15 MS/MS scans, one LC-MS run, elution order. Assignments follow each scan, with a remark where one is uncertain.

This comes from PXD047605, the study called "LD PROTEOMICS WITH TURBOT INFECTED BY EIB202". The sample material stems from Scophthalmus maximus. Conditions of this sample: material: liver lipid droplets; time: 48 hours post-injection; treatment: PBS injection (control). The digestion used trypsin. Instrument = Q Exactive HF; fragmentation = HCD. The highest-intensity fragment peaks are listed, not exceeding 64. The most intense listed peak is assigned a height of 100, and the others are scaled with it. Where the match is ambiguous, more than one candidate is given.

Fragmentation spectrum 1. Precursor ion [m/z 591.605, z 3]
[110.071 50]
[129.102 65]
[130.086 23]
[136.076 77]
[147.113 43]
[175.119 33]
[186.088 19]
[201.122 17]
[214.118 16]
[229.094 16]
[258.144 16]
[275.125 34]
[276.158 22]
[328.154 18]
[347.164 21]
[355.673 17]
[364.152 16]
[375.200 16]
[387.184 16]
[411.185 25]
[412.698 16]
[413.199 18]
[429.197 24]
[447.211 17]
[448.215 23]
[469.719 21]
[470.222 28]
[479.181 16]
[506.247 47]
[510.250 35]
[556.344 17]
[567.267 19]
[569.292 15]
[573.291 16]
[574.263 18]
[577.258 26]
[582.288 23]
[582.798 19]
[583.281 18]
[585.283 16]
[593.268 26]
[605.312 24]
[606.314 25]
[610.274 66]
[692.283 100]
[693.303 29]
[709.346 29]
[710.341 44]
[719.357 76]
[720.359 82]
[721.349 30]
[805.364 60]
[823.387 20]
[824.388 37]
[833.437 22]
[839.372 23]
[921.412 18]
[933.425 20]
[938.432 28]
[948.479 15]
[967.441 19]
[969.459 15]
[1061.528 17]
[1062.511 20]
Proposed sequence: HC(+57.02)LVGSGQQIDSDAER at M+1
Posterior probability: 99%
Runners-up: none in contention
Mods: carbamidomethylation on C2; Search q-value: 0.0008; Measured neutral mass: 1771.793 Da (M+1 peak)
Fragment matches:
immonium H 110.071
y1 175.119
b7-H2O++ 347.164
y3 375.200
b3 411.185
b4 510.250
b5 567.267
y5 577.258
y6 692.283
b7-H2O 693.303
y7 805.364
b8 839.372
y8 933.425
b9 967.441
b10-H2O 1062.511

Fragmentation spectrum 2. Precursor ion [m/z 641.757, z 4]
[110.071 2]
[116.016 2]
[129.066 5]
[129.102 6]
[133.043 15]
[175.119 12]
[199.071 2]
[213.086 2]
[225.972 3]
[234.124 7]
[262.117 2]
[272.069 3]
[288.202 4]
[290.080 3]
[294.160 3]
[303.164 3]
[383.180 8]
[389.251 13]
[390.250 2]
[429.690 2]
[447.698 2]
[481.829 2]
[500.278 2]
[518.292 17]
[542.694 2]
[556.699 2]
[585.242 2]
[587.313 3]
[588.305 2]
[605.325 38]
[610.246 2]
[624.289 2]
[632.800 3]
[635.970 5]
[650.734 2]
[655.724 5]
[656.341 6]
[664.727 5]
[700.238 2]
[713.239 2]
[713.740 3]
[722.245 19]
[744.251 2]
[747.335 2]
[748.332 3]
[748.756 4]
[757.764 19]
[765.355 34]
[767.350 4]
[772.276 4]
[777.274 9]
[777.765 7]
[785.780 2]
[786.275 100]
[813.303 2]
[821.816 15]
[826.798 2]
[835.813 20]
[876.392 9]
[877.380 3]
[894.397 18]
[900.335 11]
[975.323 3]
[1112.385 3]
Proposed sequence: (+57.02)-GFGEHDC(+57.02)DHSEDAGVEC(+57.02)SETIR
Posterior probability: 60%
Runners-up: GFGEH(+57.02)DC(+57.02)DHSEDAGVEC(+57.02)SETIR (prob. 10%)
The fragments leave the site open.
Measured neutral mass: 2562.999 Da
Fragment matches for the leading candidate:
immonium H 110.071
int AG 129.066
immonium C(cam) 133.043
y1 175.119
a2 234.124
b2 262.117
int EC(+57.02)-H2O 272.069
y2 288.202
int EC(+57.02) 290.080
y5-H2O++ 294.160
y5++ 303.164
y6++ 383.180
y3 389.251
y7++ 447.698
b12+++ 481.829
y4-H2O 500.278
y4 518.292
b9++ 556.699
b5 585.242
y5-H2O 587.313
y5-NH3 588.305
y5 605.325
b11-H2O++ 655.724
b11++ 664.727
b12-H2O++ 713.239
b12-H2O++ isotope 713.740
b12++ 722.245
y6-H2O 747.335
y6-NH3 748.332
b13-H2O++ 748.756
b13++ 757.764
y6 765.355
b14-H2O++ 777.274
b14++ 786.275
b15-H2O++ 826.798
b15++ 835.813
y7-H2O 876.392
y7-NH3 877.380
y7 894.397
b16++ 900.335
b8 975.323
b9 1112.385

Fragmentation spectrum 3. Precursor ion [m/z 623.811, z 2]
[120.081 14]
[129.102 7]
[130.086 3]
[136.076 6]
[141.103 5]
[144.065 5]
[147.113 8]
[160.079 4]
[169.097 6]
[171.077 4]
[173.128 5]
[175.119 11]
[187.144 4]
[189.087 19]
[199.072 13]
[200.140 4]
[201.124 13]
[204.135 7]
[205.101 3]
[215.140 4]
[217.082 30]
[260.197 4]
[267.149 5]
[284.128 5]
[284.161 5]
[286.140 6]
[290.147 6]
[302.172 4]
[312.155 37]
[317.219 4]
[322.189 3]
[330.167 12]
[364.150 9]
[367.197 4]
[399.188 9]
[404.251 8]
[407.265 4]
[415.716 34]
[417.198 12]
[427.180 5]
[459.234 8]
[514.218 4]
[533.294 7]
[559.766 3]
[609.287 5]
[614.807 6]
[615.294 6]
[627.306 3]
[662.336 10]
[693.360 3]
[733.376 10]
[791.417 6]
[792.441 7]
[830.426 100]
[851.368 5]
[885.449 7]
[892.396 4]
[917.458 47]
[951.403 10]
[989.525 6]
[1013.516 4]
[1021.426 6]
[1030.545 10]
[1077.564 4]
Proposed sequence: DTLSPAEE(+57.02)SLK
Posterior probability: 30%
Runners-up: none in contention
Measured neutral mass: 1245.607 Da
Fragment matches:
y1-H2O 129.102
y1-NH3 130.086
int PA-CO 141.103
y1 147.113
int PA 169.097
int LS-CO 173.128
int TL-CO 187.144
a2 189.087
b2-H2O 199.072
int LS 201.124
int TL 215.140
b2 217.082
y2 260.197
a3 302.172
b3-H2O 312.155
b3 330.167
b4-H2O 399.188
y7++ 415.716
b4 417.198
y8++ 459.234
y4 533.294
prec-H2O++ 614.807
prec-NH3++ 615.294
y5 662.336
y6 733.376
y7 830.426
y8 917.458
y9-NH3 1013.516
y9 1030.545

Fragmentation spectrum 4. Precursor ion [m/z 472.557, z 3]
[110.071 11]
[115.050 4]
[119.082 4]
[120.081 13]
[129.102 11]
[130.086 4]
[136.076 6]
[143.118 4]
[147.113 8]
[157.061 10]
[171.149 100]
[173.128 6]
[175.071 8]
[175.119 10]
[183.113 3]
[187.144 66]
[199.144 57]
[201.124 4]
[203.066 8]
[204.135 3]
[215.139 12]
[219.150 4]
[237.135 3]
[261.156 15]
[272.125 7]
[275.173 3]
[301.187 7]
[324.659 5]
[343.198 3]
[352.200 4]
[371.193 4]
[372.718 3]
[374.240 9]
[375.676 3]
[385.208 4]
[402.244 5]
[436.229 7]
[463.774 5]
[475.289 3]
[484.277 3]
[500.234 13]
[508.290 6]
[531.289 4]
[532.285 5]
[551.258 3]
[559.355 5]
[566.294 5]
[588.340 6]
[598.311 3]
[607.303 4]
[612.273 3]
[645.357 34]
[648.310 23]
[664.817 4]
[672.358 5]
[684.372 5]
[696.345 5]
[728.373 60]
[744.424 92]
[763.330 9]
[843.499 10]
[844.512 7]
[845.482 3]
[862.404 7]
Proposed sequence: SDTLHVDPDNFR
Posterior probability: 99%
Runners-up: none in contention
Mods: none; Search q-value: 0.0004; Measured neutral mass: 1414.649 Da
Fragment matches:
immonium H 110.071
immonium F 120.081
a2 175.071
y1 175.119
b2 203.066
y5++ 324.659
b7-H2O++ 375.676
y3 436.229
y8++ 500.234
y4 551.258
y10++ 607.303
b11-H2O++ 612.273
y5 648.310
y11++ 664.817
y6 763.330
y7 862.404

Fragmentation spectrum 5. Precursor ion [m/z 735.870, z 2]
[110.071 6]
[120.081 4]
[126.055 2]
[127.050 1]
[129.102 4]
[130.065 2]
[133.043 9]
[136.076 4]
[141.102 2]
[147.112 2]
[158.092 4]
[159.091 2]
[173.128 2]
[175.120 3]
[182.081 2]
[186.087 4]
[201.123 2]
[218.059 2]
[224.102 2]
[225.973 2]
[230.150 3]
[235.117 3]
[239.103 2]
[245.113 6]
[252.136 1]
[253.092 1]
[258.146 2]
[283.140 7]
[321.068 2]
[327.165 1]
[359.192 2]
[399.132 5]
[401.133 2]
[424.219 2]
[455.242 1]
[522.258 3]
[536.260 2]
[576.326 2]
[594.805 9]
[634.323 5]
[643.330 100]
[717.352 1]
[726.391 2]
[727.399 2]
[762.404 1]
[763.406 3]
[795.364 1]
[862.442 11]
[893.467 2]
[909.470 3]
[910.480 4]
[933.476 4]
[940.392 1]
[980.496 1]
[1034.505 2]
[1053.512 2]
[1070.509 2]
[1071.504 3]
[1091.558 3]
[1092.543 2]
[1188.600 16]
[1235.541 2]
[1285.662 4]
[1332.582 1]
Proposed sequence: NAPPGTAPISFNER
Posterior probability: 90%
Runners-up: none in contention
Mods: none; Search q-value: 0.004; Measured neutral mass: 1469.725 Da
Fragment matches:
immonium F 120.081
a2 158.092
int IS-CO 173.128
y1 175.120
b2 186.087
int IS 201.123
int PPG 252.136
b3 283.140
int PGTA 327.165
int PPGTA 424.219
y11++ 594.805
y12-H2O++ 634.323
y12++ 643.330
y7 862.442
y8 933.476
y10 1091.558
y11 1188.600
y12 1285.662

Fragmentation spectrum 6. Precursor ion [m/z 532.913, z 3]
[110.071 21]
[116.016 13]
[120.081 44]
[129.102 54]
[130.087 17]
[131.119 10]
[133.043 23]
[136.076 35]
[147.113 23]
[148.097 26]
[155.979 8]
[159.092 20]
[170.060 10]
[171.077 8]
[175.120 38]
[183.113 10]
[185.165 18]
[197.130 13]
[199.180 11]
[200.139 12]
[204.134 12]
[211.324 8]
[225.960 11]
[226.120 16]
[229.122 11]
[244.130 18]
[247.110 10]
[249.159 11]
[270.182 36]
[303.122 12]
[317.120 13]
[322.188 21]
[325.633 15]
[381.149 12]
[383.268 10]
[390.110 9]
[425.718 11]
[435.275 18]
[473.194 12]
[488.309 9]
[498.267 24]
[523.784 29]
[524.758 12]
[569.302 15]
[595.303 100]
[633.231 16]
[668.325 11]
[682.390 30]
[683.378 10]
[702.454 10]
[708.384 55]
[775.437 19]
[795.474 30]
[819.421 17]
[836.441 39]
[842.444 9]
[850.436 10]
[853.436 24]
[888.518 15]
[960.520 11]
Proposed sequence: DKN(+0.98)GGC(+57.02)QQLC(+57.02)LFR
Posterior probability: 95%
Runners-up: none in contention
Mods: deamidation on N3, carbamidomethylation on C6 and carbamidomethylation on C10; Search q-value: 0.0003; Measured neutral mass: 1595.717 Da
Fragment matches:
immonium F 120.081
immonium C(cam) 133.043
b3-H2O++ 171.077
y1 175.120
b2-H2O 226.120
b2 244.130
b6++ 317.120
y2 322.188
b7++ 381.149
int N(+0.98)GGC(+57.02) 390.110
y3 435.275
b5 473.194
y4 595.303
b6 633.231
y5 708.384
y6-NH3 819.421
y6 836.441

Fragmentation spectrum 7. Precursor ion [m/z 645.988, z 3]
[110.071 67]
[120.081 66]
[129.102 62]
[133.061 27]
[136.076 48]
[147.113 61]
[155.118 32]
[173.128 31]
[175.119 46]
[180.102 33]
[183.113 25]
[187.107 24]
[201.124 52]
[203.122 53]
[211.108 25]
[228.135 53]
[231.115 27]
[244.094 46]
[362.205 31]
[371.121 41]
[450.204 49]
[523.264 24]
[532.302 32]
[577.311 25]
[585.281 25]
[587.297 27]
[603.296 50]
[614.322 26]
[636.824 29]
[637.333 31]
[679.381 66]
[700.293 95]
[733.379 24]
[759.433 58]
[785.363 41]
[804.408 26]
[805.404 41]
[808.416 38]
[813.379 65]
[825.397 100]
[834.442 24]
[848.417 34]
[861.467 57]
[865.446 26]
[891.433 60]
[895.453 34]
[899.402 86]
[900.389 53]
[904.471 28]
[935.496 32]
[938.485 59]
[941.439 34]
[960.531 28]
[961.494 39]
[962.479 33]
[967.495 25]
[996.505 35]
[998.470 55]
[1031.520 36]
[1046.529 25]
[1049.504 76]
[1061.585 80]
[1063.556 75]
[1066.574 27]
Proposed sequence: YGHQVAENVLGNIHTHF
Posterior probability: 80%
Runners-up: none in contention
Measured neutral mass: 1934.942 Da
Fragment matches:
immonium H 110.071
immonium F 120.081
immonium Y 136.076
b8++ 450.204
b5 585.281
b7 785.363
y7 825.397
b8 899.402
y8 938.485
b9 998.470

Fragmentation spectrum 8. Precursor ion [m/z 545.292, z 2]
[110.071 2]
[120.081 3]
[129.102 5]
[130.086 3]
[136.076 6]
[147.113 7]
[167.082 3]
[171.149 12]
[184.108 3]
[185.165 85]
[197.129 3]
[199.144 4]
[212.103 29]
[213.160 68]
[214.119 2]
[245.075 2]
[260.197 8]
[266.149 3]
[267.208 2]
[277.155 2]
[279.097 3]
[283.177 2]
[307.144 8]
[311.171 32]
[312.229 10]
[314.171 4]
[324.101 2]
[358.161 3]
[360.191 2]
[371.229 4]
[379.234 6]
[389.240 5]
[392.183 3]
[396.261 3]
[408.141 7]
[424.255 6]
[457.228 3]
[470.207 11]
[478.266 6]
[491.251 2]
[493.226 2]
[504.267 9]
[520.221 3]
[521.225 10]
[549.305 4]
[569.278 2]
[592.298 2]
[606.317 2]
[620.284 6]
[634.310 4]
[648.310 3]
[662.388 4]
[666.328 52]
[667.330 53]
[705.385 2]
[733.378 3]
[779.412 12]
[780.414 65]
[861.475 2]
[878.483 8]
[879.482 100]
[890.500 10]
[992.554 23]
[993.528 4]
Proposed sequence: PNVIPVYC(+57.02)K
Posterior probability: 99%
Runners-up: none in contention
Mods: carbamidomethylation on C8; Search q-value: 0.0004; Measured neutral mass: 1088.569 Da
Fragment matches:
y1-H2O 129.102
y1-NH3 130.086
immonium Y 136.076
y1 147.113
a2 184.108
b2 212.103
a3 283.177
y2 307.144
b3 311.171
int PVY 360.191
a4 396.261
b4 424.255
y3 470.207
int PVYC(+57.02) 520.221
y4 569.278
y5 666.328
y6 779.412
y7 878.483

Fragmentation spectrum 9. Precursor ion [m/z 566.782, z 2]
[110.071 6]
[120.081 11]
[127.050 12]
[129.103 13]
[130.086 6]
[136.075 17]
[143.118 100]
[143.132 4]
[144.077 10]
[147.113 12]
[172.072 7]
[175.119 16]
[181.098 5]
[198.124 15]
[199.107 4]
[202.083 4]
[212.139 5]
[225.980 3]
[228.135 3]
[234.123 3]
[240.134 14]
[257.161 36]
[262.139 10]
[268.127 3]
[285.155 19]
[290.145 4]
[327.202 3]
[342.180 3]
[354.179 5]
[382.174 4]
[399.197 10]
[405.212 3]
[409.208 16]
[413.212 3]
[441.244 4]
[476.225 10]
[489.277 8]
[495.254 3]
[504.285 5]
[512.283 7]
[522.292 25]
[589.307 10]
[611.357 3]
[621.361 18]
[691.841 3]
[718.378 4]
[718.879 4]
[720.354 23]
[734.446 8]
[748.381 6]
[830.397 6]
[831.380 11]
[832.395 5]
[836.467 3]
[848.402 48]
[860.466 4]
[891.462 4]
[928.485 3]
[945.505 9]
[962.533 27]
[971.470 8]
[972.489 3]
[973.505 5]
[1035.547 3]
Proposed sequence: (+57.02)-NIQMLWDR
Posterior probability: 80%
Runners-up: none in contention
Measured neutral mass: 1131.549 Da
Fragment matches:
a1 144.077
b1 172.072
y1 175.119
a2 257.161
b2-NH3 268.127
b2 285.155
y2 290.145
b3 413.212
y3 476.225
y4 589.307
y5 720.354
y6-H2O 830.397
y6-NH3 831.380
y6 848.402

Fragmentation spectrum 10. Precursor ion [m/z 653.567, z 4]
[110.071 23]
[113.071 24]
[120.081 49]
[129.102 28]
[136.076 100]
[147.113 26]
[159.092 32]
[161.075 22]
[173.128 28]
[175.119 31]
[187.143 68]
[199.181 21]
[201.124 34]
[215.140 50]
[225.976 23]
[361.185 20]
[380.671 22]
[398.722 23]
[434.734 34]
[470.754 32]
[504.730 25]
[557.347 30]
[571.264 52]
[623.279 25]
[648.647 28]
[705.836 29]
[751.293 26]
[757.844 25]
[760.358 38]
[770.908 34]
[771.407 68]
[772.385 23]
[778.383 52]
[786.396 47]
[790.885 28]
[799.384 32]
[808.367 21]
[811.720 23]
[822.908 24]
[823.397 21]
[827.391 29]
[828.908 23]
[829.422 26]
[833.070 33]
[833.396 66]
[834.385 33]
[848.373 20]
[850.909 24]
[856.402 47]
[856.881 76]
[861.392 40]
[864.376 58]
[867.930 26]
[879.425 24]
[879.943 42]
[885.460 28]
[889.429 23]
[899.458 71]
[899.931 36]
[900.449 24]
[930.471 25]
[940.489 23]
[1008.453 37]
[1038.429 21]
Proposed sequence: ITGM(+15.99)RPNIPTLDNYFTHFDGER at M+1
Posterior probability: 70%
Runners-up: ITGM(+15.99)RPNIPTLDN(+0.98)YFTHFDGER (prob. 15%)
A deamidated peptide is hard to tell from a heavier isotope of the unmodified one.
Measured neutral mass: 2610.239 Da (M+1 peak)
Fragment matches for the leading candidate:
immonium H 110.071
immonium F 120.081
immonium Y 136.076
y1 175.119
a2 187.143
b2 215.140
y3 361.185
y6++ 380.671
y8++ 504.730
y14+++ 571.264
y5 623.279
b7 786.396
y20+++ 799.384
y21+++ 833.070
y14++ 856.402
y7 861.392
y8 1008.453

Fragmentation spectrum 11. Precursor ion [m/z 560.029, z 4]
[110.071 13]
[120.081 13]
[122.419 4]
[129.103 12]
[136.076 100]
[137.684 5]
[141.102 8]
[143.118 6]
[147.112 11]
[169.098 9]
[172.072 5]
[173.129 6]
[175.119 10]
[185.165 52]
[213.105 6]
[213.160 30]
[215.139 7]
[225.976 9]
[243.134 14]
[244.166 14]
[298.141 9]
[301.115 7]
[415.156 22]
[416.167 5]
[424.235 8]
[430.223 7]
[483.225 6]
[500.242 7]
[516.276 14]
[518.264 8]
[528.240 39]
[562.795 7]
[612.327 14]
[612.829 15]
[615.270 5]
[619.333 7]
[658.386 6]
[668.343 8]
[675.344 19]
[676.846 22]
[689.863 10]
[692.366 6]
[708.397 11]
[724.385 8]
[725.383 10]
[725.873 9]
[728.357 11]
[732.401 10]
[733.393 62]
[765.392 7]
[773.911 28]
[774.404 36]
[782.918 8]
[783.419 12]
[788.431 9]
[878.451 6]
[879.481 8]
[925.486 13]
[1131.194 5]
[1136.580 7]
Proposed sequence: (+57.02)-GGENIYPAEIEQFLHTHPK
Posterior probability: 75%
Runners-up: none in contention
Measured neutral mass: 2236.087 Da
Fragment matches:
immonium H 110.071
immonium F 120.081
y1-H2O 129.103
immonium Y 136.076
y1 147.112
b2 172.072
y2 244.166
int PAE 298.141
b3 301.115
b4 415.156
y13+++ 516.276
int IEQF 518.264
b5 528.240
y5 619.333
y11++ 689.863
y12++ 725.383
y6 732.401
y13-NH3++ 765.392
y13++ 773.911
y7 879.481
y9 1136.580

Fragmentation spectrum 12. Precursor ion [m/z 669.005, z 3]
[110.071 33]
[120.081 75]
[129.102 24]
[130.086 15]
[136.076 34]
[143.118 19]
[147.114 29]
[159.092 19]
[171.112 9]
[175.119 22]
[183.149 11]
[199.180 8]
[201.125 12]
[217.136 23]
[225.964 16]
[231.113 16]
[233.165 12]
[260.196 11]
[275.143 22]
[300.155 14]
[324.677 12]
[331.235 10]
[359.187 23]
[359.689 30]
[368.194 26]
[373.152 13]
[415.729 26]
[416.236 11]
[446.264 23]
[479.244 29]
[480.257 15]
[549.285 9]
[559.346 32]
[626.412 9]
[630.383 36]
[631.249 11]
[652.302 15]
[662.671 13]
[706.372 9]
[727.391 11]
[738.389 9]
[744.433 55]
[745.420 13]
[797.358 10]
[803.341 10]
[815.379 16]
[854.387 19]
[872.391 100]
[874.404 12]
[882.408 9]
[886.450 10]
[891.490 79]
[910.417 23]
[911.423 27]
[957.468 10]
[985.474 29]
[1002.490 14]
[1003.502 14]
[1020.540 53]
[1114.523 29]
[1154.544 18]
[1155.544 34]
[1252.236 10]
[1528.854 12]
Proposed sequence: IQHTN(+0.98)GYGIEFNAIDALK
Posterior probability: 95%
Runners-up: none in contention
Mods: deamidation on N5; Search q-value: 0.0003; Measured neutral mass: 2003.993 Da
Fragment matches:
immonium H 110.071
immonium F 120.081
y1-H2O 129.102
y1-NH3 130.086
immonium Y 136.076
int GI-CO 143.118
y1 147.114
int GI 171.112
y2 260.196
int GIE 300.155
y3 331.235
y4 446.264
b4 480.257
y5 559.346
y6 630.383
b6 652.302
y7-NH3 727.391
y7 744.433
b7-H2O 797.358
b7 815.379
b8-H2O 854.387
b8 872.391
y8 891.490
b9 985.474
y9-NH3 1003.502
y9 1020.540
b10 1114.523

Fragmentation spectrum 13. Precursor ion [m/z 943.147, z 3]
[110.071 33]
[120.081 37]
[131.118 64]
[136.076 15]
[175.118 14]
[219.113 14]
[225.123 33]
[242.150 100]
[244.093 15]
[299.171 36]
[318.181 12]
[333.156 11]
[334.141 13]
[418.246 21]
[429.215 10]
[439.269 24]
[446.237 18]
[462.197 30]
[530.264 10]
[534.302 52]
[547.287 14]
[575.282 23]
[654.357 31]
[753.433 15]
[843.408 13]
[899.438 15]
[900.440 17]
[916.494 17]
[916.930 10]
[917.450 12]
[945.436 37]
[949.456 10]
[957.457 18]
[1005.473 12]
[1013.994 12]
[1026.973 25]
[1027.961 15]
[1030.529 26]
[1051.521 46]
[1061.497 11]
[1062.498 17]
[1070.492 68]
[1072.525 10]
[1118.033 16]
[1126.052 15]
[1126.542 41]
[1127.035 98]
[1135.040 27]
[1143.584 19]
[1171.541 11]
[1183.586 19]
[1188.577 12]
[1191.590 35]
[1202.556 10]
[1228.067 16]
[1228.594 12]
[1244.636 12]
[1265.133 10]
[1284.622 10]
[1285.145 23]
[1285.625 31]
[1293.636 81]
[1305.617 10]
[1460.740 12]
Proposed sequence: LQGFLQNLNDSHSETLNYVSGAHGIL
Posterior probability: 90%
Runners-up: none in contention
Mods: none; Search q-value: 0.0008; Measured neutral mass: 2826.419 Da
Fragment matches:
immonium H 110.071
immonium F 120.081
immonium Y 136.076
b2-NH3 225.123
b2 242.150
b3 299.171
int GFL 318.181
int QGF 333.156
a4 418.246
b4-NH3 429.215
y4 439.269
b4 446.237
y7 654.357
y8 753.433
b16++ 899.438
y17++ 900.440
y9 916.494
y18++ 957.457
y19-NH3++ 1005.473
y19++ 1013.994
y10 1030.529
y20-NH3++ 1062.498
y21-H2O++ 1126.052
b10-NH3 1126.542
y21++ 1135.040
b10 1143.584
y22++ 1191.590
y23++ 1265.133
y24-H2O++ 1284.622
y24-NH3++ 1285.145
y24++ 1293.636
y14 1460.740

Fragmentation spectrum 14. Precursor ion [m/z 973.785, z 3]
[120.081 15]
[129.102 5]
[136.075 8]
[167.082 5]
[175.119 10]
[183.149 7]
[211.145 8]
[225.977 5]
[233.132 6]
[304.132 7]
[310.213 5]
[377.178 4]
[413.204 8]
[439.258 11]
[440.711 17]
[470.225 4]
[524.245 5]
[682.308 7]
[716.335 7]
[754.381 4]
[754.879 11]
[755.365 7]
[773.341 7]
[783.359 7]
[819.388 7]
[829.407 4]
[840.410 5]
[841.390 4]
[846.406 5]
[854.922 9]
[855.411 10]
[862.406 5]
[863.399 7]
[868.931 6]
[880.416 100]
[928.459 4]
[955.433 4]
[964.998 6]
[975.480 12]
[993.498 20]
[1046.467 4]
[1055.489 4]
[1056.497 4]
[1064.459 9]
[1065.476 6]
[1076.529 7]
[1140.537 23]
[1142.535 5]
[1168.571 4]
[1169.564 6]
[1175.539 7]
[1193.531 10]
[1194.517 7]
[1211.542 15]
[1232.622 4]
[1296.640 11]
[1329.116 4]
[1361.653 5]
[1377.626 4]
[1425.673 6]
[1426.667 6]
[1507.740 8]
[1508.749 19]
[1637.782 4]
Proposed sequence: STSGSGPAQSGFFPSVEGVM(+15.99)LPTGTFSDR
Posterior probability: 90%
Runners-up: none in contention
Mods: oxidation on M20; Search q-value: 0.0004; Protein's organism: Scophthalmus maximus; Measured neutral mass: 2918.333 Da
Fragment matches:
immonium F 120.081
y1 175.119
int LP-CO 183.149
int LP 211.145
int GVM(+15.99) 304.132
y3 377.178
int PSVE 413.204
y8++ 440.711
int PSVEG 470.225
y4 524.245
y6 682.308
b9 773.341
y7 783.359
y16-NH3++ 846.406
y16++ 854.922
y8-H2O 862.406
y8-NH3 863.399
y8 880.416
y17++ 928.459
y9-H2O 975.480
y9 993.498
b12-H2O 1046.467
b12 1064.459
y20-NH3++ 1065.476
y10 1140.537
b13-H2O 1193.531
b13-NH3 1194.517
b13 1211.542
y12-CH4SO 1232.622
y12 1296.640
b15-H2O 1377.626
y13 1425.673
y13 isotope 1426.667
y14-NH3 1507.740

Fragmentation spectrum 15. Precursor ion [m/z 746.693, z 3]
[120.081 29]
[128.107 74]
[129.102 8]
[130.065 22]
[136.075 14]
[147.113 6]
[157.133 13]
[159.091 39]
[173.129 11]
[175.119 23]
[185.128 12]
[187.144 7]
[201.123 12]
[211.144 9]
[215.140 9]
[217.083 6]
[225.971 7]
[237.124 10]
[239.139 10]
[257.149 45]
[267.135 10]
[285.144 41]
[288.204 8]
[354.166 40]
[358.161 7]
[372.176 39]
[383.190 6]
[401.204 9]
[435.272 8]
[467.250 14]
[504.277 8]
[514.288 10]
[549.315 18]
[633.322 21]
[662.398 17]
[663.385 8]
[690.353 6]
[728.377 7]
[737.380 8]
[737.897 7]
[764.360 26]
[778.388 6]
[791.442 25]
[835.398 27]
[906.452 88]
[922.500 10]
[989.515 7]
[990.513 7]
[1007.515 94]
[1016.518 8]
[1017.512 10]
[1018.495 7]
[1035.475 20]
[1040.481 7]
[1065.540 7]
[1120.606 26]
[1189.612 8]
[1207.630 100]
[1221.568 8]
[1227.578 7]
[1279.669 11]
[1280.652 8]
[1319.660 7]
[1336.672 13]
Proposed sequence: LASEILM(+15.99)QNWEAAMEDLTR at M+1
Posterior probability: 98%
Runners-up: none in contention
Mods: oxidation on M7; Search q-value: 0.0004; Measured neutral mass: 2237.057 Da (M+1 peak)
Fragment matches:
a2 157.133
immonium W 159.091
y1 175.119
b2 185.128
int EDL 358.161
b4-H2O 383.190
b4 401.204
y4 504.277
b5 514.288
y5 633.322
y6 764.360
y7 835.398
b9 1016.518
y9 1035.475
y10 1221.568